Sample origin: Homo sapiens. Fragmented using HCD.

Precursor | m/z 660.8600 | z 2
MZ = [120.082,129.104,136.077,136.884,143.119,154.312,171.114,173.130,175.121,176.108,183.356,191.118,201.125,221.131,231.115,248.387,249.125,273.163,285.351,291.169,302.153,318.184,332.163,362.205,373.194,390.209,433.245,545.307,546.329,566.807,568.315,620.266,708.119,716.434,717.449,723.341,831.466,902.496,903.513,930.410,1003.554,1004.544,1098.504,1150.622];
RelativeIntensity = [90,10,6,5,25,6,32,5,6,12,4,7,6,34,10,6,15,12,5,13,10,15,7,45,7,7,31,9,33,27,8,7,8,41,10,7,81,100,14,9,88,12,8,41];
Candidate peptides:
- VAFTADGLLAAGSK, 0.90
Molecular formula: C59H97N15O19; Theoretical neutral mass: 1319.7085 Da; Precursor error: -2.3 ppm; Share of listed intensity explained: 79%; Protein: Guanine nucleotide-binding protein subunit beta-like protein 1 (GNB1L, Q9BYB4); Location: 301-314; Organism: Homo sapiens
Matched peaks: 291.169 [y3]; 362.205 [y4]; 433.245 [y5]; 546.329 [y6]; 716.434 [y8]; 831.466 [y9]; 902.496 [y10]; 1003.554 [y11]; 1150.622 [y12]; 171.114 [b2]; 318.184 [b3]; 129.104 [y1-H2O]; 273.163 [y3-H2O]; 566.807 [y12-H2O^2]; 143.119 [a2]; 221.131 [int(FT-CO)]; 231.115 [int(FT-H2O)]; 249.125 [int(FT)]; 120.082 [F immonium]